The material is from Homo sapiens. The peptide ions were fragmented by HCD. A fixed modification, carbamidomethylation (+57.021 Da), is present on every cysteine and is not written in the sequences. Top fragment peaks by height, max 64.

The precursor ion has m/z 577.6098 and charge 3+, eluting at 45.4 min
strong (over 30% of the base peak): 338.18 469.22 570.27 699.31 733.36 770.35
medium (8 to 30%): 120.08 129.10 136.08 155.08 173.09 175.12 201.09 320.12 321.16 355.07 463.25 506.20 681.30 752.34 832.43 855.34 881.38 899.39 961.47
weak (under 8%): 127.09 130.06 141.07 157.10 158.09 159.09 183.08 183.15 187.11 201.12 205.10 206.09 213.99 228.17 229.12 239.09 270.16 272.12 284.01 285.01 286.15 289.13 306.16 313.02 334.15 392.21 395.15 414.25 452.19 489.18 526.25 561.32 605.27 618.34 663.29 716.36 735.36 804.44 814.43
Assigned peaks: 175.12: y1 +R, 338.18: y2 +Y, 469.22: y3 +M, 570.27: y4 +T, 699.31: y5 +E, 770.35: y6 +A, 899.39: y7 +E, 228.17: b2 +KV, 414.25: b3 +W, 561.32: b4 +F, 618.34: b5 +G, 733.36: b6 +D, 832.43: b7 +V, 961.47: b8 +E, 158.09: y1-NH3, 321.16: y2-NH3, 452.19: y3-NH3, 681.30: y5-H2O, 881.38: y7-H2O, 814.43: b7-H2O, 804.44: a7, 173.09: int EA-CO, 183.08: int EA-H2O, 201.09: int EA, 201.12: int VE-CO, 229.12: int VE, 272.12: int GDV, 286.15: int VW, 306.16: int WF-CO, 320.12: int FGD, 334.15: int WF, 506.20: int WFGD, 120.08: Imm-F, 136.08: Imm-Y, 159.09: Imm-W
Proposed peptide: KVWFGDVEAETMYR
Estimated probability: 99%
Chemical formula: C79H115N19O23S; Source protein: Recombining binding protein suppressor of hairless-like protein (RBPJL, Q9UBG7); Protein's organism: Homo sapiens; Measured neutral mass: 1729.808 Da; Residues whose order the peaks leave open: K1-V2